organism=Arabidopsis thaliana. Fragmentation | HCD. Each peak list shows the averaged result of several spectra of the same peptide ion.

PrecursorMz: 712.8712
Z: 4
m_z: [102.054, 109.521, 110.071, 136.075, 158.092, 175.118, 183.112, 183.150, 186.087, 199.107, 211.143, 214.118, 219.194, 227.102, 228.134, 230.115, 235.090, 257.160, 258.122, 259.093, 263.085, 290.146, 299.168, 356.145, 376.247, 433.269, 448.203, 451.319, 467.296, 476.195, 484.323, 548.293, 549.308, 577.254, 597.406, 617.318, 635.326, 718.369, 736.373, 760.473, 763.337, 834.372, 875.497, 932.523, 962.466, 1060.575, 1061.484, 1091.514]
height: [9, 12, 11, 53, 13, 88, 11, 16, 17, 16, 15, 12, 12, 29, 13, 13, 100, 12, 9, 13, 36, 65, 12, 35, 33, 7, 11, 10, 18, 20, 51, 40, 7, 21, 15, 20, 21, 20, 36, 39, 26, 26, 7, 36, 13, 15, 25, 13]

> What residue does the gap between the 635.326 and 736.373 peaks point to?
The gap equals 101.047 and corresponds to threonine (T), which has a residue mass of 101.048.

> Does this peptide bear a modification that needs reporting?
Yes, namely an iTRAQ 8-plex tag on the N-terminus.

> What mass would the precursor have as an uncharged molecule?
2847.456 Da, i.e. (m/z − 1.00728) × 4.

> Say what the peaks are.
[(175.12, "y1"), (484.32, "y4"), (597.41, "y5"), (760.47, "y6"), (875.50, "y7"), (932.52, "y8"), (1060.58, "y9"), (376.25, "b1"), (433.27, "b2"), (548.29, "b3"), (635.33, "b4"), (736.37, "b5"), (962.47, "b7"), (1091.51, "b8"), (158.09, "y1-NH3"), (257.16, "y2-NH3"), (467.30, "y4-NH3"), (617.32, "b4-H2O"), (718.37, "b5-H2O"), (183.15, "int. LP-CO"), (186.09, "int. AN"), (199.11, "int. TP"), (211.14, "int. LP"), (227.10, "int. PE"), (228.13, "int. QV"), (230.12, "int. TQ"), (259.09, "int. EE"), (299.17, "int. LAN"), (356.15, "int. PEE"), (102.05, "imm(E)"), (136.08, "imm(Y)")]

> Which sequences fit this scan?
{"(itraq8)-AGDSTPEELANATQVQGDYLPIVR": 0.99}

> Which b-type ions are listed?
b1, b2, b3, b4, b5, b7 and b8.

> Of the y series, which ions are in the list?
y1, y4, y5, y6, y7, y8 and y9.

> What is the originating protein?
Large ribosomal subunit protein eL13z (RPL13B, P41127), residues 134 to 157.

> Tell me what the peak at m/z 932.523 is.
At m/z 932.523: y8, corresponding to the last 8 residues (GDYLPIVR), charge 1+.